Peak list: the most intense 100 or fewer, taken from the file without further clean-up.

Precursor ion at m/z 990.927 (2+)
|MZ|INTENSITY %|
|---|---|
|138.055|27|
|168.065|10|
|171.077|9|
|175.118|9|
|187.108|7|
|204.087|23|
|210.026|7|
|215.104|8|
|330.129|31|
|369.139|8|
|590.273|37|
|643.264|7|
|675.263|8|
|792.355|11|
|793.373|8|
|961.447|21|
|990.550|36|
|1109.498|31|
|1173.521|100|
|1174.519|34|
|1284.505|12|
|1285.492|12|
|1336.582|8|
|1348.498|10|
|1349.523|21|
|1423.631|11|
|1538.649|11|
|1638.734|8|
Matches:
1. DVDIDSYPDEELPC(cam)SAR (confidence 0.99)
Chemical formula: C82H125N21O34S
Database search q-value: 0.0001
Protein match: Thrombospondin-4 (THBS4, P35443)
Location: 464-480
Observed mass: 1979.839 Da
Annotation: 175.118 is y1 | 187.108 is a2 | 215.104 is b2 | 330.129 is b3 | 590.273 is y5 | 961.447 is y8 | 1173.521 is y10 | 1174.519 is y10 iso1 | 1336.582 is y11 | 1423.631 is y12 | 1538.649 is y13

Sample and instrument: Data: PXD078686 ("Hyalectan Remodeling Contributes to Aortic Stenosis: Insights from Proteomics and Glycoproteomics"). This one is from Homo sapiens. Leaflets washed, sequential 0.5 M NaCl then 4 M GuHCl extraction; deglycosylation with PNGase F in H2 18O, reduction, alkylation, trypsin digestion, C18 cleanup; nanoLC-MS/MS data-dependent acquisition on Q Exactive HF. Conditions of this sample: material: aortic valve leaflet; extract: 4 M guanidine hydrochloride extract (core matrisome), deglycosylated. Digestion: trypsin. Acquired on Q Exactive HF with HCD.